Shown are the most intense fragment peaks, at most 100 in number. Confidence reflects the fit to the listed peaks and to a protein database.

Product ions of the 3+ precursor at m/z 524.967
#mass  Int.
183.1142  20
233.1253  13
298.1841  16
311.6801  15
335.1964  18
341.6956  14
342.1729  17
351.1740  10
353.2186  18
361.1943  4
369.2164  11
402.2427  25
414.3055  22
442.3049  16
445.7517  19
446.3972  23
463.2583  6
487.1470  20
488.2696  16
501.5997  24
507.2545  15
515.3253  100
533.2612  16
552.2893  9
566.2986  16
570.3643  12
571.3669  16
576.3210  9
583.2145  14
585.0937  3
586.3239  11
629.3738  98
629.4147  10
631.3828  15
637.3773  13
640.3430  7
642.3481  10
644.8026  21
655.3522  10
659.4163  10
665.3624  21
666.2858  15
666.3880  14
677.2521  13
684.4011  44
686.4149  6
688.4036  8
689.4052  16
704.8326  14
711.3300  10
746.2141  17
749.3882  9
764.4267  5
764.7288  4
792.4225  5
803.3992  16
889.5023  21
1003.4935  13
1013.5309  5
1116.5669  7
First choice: IKTVQNPYNLLNR, probability 99%
Calculated mass: 1571.8784 Da
Intensity explained: 39%
Cleavages seen: 7 of 12
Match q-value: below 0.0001
Order taken from the database: I1-V4, L11-R13
Ion assignments:
m/z 402.24: y3
m/z 414.31: a4
m/z 442.30: b4
m/z 515.33: y4
m/z 566.30: y9++
m/z 570.36: b5
m/z 586.32: b10++
m/z 629.37: y5
m/z 666.39: b6-H2O
m/z 684.40: b6
m/z 764.43: b7-NH3
m/z 792.42: y6
m/z 889.50: y7

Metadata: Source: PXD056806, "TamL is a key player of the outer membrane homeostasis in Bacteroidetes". The material is from Flavobacterium johnsoniae. Sample conditions: medium: CYE medium. enzyme=trypsin. Instrument | timsTOF Pro.